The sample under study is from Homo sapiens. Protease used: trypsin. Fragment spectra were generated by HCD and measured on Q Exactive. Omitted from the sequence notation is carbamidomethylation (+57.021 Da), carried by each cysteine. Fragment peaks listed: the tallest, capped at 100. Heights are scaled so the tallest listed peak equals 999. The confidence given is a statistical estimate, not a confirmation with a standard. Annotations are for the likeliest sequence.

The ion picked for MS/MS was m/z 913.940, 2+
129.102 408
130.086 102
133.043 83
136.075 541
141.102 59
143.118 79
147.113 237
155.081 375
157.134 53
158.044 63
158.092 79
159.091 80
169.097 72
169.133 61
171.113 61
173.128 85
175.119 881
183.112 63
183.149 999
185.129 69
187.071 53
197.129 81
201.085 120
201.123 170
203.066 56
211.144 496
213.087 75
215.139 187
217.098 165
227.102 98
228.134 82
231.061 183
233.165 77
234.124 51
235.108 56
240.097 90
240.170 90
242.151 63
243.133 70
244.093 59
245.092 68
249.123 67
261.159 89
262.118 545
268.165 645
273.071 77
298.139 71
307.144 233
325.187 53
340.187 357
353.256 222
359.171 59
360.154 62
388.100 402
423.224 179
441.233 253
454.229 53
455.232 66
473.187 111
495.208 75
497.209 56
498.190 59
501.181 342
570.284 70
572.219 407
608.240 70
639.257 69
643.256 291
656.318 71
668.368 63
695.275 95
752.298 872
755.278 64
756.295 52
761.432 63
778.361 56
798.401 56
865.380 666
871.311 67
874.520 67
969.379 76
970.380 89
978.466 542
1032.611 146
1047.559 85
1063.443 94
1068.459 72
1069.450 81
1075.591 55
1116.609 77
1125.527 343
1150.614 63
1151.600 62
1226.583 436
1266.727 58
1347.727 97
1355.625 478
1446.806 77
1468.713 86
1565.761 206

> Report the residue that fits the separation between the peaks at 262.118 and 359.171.
Here the gap is 97.053, a match for proline (P) with its residue mass of 97.053.

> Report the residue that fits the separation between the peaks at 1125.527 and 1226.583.
Here the gap is 101.056, a match for threonine (T) with its residue mass of 101.048.

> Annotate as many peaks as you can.
133.043 imm C(cam); 158.092 y1-NH3; 175.119 y1; 234.124 a2; 245.092 b2-NH3; 262.118 b2; 325.187 internal NPI; 340.187 internal PIE; 359.171 b3; 360.154 y3-NH3; 441.233 internal PIET; 454.229 internal NPIE; 455.232 b4-NH3; 608.240 y5; 695.275 y6; 752.298 y7; 865.380 y8; 978.466 y9; 1125.527 y10; 1226.583 y11; 1355.625 y12; 1468.713 y13; 1565.761 y14

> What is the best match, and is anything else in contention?
FNPIETFLLGSCASDR, 0.99